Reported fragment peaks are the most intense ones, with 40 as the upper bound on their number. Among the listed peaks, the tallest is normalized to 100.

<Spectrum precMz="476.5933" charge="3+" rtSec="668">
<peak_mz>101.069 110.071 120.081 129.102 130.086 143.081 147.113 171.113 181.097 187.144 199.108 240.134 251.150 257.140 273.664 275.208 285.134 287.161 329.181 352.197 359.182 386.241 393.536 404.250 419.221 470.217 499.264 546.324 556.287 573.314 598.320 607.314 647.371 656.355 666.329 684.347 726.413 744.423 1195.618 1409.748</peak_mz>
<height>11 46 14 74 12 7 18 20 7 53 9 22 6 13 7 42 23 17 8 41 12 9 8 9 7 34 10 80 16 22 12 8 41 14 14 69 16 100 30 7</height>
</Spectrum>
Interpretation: TLHFGQPTAAEKK (confident, 99%)
PTMs: none; Theoretical neutral mass: 1426.7569 Da; Precursor error: +0.8 ppm; Share of listed intensity explained: 89%; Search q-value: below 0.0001; Protein: Probable Xaa-Pro aminopeptidase P (SMACR_08089, A0A8S8ZKU6); Precursor neutral mass: 1426.758 Da; Residues whose order the peaks leave open: T1-L2
Annotated peaks:
* 744.423 = y_7
* 546.324 = y_5
* 129.102 = y_1-H2O
* 684.347 = b_6
* 187.144 = a_2
* 110.071 = imm H
* 275.208 = y_2
* 647.371 = y_6
* 352.197 = b_3
* 470.217 = internal HFGQ
* 1195.618 = y_11-H2O
* 285.134 = internal HF
* 171.113 = internal PT-CO
* 147.113 = y_1
* 556.287 = b_5
* 726.413 = y_7-H2O
* 656.355 = a_6
* 120.081 = imm F
* 666.329 = b_6-H2O
* 257.140 = internal HF-CO
* 130.086 = y_1-NH3
* 598.320 = internal PTAAEK
* 499.264 = b_4
* 199.108 = internal PT
* 404.250 = y_3
* 386.241 = y_3-H2O
* 329.181 = internal AEK
* 607.314 = y_11^2
* 181.097 = internal PT-H2O
* 273.664 = y_5^2
* 143.081 = internal AA
* 251.150 = internal LH

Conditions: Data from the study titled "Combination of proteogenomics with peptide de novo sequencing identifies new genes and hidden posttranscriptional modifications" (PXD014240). The sample is from Sordaria macrospora. Sample conditions: strain: R19027 (wild type); genotype: wild type; genome: PRJNA391581; material: mycelium; time: 7 days; medium: BMM liquid medium; method: trypsin digestion, pH 8. Digested with trypsin.